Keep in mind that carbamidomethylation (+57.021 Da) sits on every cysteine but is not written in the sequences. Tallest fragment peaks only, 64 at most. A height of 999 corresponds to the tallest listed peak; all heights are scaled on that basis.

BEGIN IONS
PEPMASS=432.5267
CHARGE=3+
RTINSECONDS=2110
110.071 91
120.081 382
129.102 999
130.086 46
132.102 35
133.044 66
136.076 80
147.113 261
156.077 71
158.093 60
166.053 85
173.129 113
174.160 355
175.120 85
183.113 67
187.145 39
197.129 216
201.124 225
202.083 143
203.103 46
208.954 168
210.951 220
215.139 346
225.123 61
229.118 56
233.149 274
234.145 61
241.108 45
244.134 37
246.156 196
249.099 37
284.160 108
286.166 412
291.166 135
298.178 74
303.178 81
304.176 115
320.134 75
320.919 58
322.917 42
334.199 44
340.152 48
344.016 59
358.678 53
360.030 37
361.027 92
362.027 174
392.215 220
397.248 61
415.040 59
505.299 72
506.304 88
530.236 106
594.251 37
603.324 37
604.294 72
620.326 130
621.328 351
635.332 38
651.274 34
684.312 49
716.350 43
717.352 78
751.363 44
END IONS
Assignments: y1 (175.120), y3 (303.178), y5 (594.251), y6 (651.274), y1-NH3 (158.093), b4-H2O (530.236), b6-H2O (684.312), immonium F (120.081), immonium C(cam) (133.044)
Top candidate: EDRFPGCMAGR, 0.90
Molecular formula: C52H82N18O17S2
Error: +2.8 ppm
Explained intensity: 11%
Bond coverage: 4 of 10
Source protein: phosphoenolpyruvate carboxykinase (GTP) (pck2, Q6P3H6)
Position in protein: 136-146
Protein's organism: Danio rerio
Residues the ladder does not order: E1-P5, C7-M8, A9-G10

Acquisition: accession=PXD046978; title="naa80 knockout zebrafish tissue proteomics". In terms of species, the sample is from Danio rerio. Zebrafish carrying CRISPR knockout alleles of naa80, the actin N-terminal acetyltransferase, were used to test whether Naa80 acetylates actins in vivo. Skeletal muscle, heart and gut from wild-type, heterozygous and homozygous (two allele) adult fish were analysed by shotgun proteomics to read actin N-terminal acetylation status. Experimental condition: material: gut; genotype: wild type. Proteins were digested with trypsin. The fragmentation method was HCD, and the measurements were made on Orbitrap Exploris 480.